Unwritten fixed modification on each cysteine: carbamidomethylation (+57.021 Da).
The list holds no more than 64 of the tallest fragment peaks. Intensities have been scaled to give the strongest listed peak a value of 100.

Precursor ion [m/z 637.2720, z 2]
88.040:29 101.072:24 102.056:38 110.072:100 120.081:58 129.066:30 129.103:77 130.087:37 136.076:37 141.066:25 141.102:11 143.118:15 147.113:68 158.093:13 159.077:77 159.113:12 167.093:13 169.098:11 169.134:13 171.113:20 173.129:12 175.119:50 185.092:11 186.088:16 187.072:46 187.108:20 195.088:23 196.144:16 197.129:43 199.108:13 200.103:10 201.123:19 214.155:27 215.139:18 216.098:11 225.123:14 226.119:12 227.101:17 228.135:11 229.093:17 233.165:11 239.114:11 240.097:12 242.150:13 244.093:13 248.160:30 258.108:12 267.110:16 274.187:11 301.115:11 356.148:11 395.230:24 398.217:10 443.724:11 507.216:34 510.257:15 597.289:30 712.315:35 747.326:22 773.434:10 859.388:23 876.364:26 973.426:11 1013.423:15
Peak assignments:
y1	147.113
y2	248.160
y3	395.230
y4	510.257
y5	597.289
y6	712.315
y7	859.388
y8	973.426
b2	187.072
b3	301.115
y1-H2O	129.103
y1-NH3	130.087
a1	88.040
a2	159.077
immonium F	120.081
Proposed peptide: DANNFDSDFTK, firm
Modified residues: none
Molecular formula: C54H76N14O22
Calculated mass: 1272.5259 Da
Error: +2.8 ppm
Bond coverage: 9 of 10
Source protein: Protein kinase C-like 1B (pkc-1, P34885)
Neutral mass: 1272.529 Da

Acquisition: The study's record names Caenorhabditis elegans and Homo sapiens. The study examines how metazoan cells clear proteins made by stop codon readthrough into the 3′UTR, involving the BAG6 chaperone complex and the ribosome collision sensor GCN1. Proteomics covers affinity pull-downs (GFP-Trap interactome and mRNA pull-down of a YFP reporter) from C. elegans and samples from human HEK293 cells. Protease used: trypsin. Recorded with HCD fragmentation (instrument: Q Exactive HF).